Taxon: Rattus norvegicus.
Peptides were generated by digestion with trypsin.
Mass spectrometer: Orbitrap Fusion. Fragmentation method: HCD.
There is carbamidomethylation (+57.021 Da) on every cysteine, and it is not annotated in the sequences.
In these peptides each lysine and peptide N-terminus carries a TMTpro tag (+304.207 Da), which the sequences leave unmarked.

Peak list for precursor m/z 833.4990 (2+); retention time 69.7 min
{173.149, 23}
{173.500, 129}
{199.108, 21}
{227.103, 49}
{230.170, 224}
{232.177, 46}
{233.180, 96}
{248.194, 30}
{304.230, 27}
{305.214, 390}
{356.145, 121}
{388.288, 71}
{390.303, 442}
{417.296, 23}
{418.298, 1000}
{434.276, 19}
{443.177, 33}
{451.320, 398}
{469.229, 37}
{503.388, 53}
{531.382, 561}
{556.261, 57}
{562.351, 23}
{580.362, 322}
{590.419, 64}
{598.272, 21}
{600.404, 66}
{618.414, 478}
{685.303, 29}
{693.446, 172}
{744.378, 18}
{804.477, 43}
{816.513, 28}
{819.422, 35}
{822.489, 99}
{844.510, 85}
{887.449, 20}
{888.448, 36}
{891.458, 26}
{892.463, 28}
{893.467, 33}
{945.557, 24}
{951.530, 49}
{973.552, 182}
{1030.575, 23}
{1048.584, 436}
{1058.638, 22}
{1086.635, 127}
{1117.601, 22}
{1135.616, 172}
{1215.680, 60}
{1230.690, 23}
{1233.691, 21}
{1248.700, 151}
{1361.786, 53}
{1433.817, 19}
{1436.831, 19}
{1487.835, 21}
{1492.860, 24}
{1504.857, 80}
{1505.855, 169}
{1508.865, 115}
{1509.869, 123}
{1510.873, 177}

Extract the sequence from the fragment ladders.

The precursor ion at m/z 833.4990 carries charge 2+, so its neutral mass is 1664.983 Da.

y ladder, starting at 19.018 for water plus a proton, read from the C-terminus:
y1 451.320: +432.302 = K(+304.21)
y2 580.362: +129.042 = E
y3 693.446: +113.084 = L/I
y4 822.489: +129.043 = E
y5 951.530: +129.041 = E
y6 1048.584: +97.054 = P
y7 1135.616: +87.032 = S
y8 1248.700: +113.084 = L/I
Subtracting the last y ion from MH+: 417.29 = L/I with the terminal +304.21

b series | from N-terminus | start H+ (1.007):
b1 418.298: +417.291 = L/I with the terminal +304.21
b2 531.382: +113.084 = L/I
b3 618.414: +87.032 = S
b5 844.510: +226.096 = possibly E + P
b6 973.552: +129.042 = E
b7 1086.635: +113.083 = L/I
b8 1215.680: +129.045 = E
Gap from the last b ion to MH+ - H2O: 432.30 = K(+304.21)

Peptide: ILSPEEIEK | calculated mass: 1664.985 Da. The steps do not tell L from I, so the letters chosen there are not shown by the ladders.

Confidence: 99%
Fragment annotation: b1 (418.298), b2 (531.382), b3 (618.414), a1 (390.303), y6 (1048.584), y1 (451.320), whole tag (305.214), y2 (580.362), b6 (973.552), y7 (1135.616), y3 (693.446), y8 (1248.700), b7 (1086.635), int. PEE (356.145), y4 (822.489), b5 (844.510), b3-H2O (600.404), a3 (590.419), b8 (1215.680), a2 (503.388), y5 (951.530), int. PE (227.103), y4-H2O (804.477), int. PEEI (469.229), int. SPEE (443.177), a5 (816.513), a6 (945.557), y8-H2O (1230.690), y2-H2O (562.351), y6-H2O (1030.575), y7-H2O (1117.601), a7 (1058.638), int. PE-CO (199.108), int. PEEIE (598.272)